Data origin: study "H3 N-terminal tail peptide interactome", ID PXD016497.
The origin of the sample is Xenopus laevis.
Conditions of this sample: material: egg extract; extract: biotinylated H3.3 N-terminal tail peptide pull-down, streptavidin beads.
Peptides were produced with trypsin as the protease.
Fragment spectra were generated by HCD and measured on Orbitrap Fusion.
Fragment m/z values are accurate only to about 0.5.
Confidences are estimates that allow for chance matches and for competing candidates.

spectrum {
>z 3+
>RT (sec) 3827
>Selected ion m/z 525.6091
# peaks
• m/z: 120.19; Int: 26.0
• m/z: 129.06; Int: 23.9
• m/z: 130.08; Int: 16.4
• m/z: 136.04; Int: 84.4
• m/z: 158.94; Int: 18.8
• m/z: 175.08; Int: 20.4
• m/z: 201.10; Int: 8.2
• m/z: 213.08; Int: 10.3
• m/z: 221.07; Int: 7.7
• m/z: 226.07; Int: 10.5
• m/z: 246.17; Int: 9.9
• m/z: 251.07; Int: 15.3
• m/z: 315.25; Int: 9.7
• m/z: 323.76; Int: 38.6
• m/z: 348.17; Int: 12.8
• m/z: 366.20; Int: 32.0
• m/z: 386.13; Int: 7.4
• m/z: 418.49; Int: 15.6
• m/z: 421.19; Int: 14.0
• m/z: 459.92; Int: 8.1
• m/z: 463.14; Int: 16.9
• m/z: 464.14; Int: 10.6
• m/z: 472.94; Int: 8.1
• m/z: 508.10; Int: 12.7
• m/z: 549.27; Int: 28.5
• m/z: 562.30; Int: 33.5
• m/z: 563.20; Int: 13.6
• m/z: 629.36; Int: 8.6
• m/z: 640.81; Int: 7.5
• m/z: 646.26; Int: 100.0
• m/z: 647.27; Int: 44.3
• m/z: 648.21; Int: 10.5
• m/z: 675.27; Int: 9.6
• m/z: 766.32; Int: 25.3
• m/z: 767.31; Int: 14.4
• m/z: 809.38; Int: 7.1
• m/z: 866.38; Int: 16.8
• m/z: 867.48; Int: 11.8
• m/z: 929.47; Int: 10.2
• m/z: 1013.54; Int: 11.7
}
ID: HLDPVFGYPQFVR, probability 99%
Formula: C76H107N19O18; Backbone bonds with an ion: 10 of 12; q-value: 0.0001; Observed mass: 1573.805 Da; Order not fixed by the main ion series: H1-L2, F11-V12
Ion assignments: 136.04 is immonium Y, 175.08 is y(1), 251.07 is b(2), 323.76 is y(5)^2, 348.17 is b(3)-18, 366.20 is b(3), 421.19 is y(3), 463.14 is b(4), 549.27 is y(4), 562.30 is b(5), 563.20 is b(5) 13C, 629.36 is y(5)-17, 646.26 is y(5), 647.27 is y(5) 13C, 766.32 is b(7), 767.31 is b(7) 13C, 809.38 is y(6), 866.38 is y(7), 867.48 is y(7) 13C, 929.47 is b(8), 1013.54 is y(8)